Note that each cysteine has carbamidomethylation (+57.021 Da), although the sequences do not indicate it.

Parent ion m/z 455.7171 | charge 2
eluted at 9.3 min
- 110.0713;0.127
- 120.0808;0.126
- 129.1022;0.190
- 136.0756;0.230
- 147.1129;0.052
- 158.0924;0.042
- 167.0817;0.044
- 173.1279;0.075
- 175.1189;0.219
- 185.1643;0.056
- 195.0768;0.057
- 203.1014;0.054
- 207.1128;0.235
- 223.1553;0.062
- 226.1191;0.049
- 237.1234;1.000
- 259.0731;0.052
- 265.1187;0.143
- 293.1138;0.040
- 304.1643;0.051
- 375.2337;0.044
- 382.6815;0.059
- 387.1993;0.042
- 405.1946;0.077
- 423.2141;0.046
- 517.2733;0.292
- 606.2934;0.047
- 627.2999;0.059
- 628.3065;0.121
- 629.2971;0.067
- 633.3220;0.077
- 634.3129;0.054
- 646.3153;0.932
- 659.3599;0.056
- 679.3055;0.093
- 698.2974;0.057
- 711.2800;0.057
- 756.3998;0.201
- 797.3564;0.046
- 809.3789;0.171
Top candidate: TYENVER
Match confidence: 99%
Other candidates: none close
Precursor mass error: +0.5 ppm
Bond coverage: 5 of 6
Measured neutral mass: 909.420 Da
Peptide ends: one end was not made by the enzyme
Peak identities: 237.1234 is a2, 646.3153 is y5, 517.2733 is y4, 136.0756 is immonium Y, 175.1189 is y1, 809.3789 is y6, 265.1187 is b2, 628.3065 is y5-H2O, 405.1946 is y6++, 304.1643 is y2, 158.0924 is y1-NH3, 293.1138 is int(YE)

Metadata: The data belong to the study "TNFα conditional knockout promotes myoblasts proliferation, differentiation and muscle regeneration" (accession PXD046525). The sample under study is from Mus musculus. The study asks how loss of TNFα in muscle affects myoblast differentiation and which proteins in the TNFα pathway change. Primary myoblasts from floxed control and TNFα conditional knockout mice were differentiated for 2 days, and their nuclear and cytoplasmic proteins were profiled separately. The sample: material: primary myoblasts; genotype: floxed control (Tnf flox); time: 2 days differentiation; extract: cytoplasmic protein fraction. The protease here was trypsin. Acquisition: HCD on Orbitrap Exploris 480.